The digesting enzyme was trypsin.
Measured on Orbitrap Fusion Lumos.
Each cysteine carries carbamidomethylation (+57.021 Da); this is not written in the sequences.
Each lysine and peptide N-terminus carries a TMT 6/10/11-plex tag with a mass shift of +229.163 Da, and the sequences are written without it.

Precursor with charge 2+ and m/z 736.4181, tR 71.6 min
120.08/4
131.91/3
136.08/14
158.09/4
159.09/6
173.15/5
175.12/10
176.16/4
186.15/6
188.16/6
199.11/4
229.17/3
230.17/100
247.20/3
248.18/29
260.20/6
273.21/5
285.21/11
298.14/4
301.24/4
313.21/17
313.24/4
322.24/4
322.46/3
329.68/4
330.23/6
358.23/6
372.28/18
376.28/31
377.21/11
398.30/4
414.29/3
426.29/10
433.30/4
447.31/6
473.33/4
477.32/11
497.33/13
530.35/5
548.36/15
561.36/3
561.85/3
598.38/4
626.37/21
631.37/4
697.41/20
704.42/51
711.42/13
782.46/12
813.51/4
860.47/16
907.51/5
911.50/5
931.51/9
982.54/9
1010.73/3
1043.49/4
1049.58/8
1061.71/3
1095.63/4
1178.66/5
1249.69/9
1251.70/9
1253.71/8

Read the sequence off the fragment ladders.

The precursor at m/z 736.4181, charge 2+, has a neutral mass of 1470.822 Da.

y-ion ladder, read starting at the C-terminus, from H2O plus a proton (19.018):
y1 376.28: +357.26 = K(+229.16)
y2 477.32: +101.04 = T
y3 548.36: +71.04 = A
y4 711.42: +163.06 = Y
y5 782.46: +71.04 = A
y6 911.50: +129.04 = E
y7 982.54: +71.04 = A
y8 1095.63: +113.09 = L/I
From: last y ion; to: whole peptide (MH+); difference: 376.20 = M(+15.99) with the terminal +229.16

The matched peptide is M[+15.9949]IAEAYATK, calculated mass 1470.816 Da. The mass differences alone cannot distinguish L from I.

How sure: confident
Peak identities:
136.08: Imm-Y
230.17: tag ion
376.28: y1
377.21: b1
426.29: b2-CH4SO
477.32: y2
497.33: b3-CH4SO
530.35: y3-H2O
548.36: y3
626.37: b4-CH4SO
697.41: b5-CH4SO
704.42: prec-CH4SO^2
711.42: y4
782.46: y5
860.47: b6-CH4SO
911.50: y6
931.51: b7-CH4SO
982.54: y7
1095.63: y8